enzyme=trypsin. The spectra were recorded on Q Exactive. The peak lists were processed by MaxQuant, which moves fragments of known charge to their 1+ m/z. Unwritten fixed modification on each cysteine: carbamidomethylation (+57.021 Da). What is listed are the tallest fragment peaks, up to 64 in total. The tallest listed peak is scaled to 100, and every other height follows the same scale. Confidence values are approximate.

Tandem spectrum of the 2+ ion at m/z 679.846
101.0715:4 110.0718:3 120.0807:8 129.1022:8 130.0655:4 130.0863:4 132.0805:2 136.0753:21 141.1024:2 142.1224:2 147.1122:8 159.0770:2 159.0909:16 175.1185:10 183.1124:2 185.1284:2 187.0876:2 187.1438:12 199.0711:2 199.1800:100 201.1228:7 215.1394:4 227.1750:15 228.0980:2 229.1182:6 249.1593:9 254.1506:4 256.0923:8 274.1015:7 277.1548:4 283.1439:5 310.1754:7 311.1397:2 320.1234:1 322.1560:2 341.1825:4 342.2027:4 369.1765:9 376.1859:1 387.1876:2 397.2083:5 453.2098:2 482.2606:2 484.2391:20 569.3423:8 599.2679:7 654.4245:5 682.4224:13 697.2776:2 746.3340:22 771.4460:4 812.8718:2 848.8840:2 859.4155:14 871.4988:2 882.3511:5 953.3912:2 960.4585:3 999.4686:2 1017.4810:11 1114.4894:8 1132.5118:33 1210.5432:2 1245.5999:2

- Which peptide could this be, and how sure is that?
  1. LIDGTIFDSSYK: 99%

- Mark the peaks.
  120.0807 imm(F), 129.1022 y1-H2O, 130.0863 y1-NH3, 136.0753 imm(Y), 147.1122 y1, 159.0770 internal-GT, 187.1438 internal-TI-CO, 199.1800 a2, 201.1228 internal-ID-CO, 215.1394 internal-TI, 227.1750 b2, 229.1182 internal-ID, 256.0923 internal-DGT-H2O, 274.1015 internal-DGT, 310.1754 y2, 342.2027 b3, 376.1859 internal-IFD, 387.1876 internal-IDGT, 397.2083 y3, 482.2606 b5-H2O, 484.2391 y4, 599.2679 y5, 746.3340 y6, 859.4155 y7, 960.4585 y8, 999.4686 y9-H2O, 1017.4810 y9, 1114.4894 y10-H2O, 1132.5118 y10, 1245.5999 y11

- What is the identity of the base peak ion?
  That peak, m/z 199.1800, is a2: the first 2 residues (LI), charge 1+, minus CO.

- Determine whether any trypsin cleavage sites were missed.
  None were missed.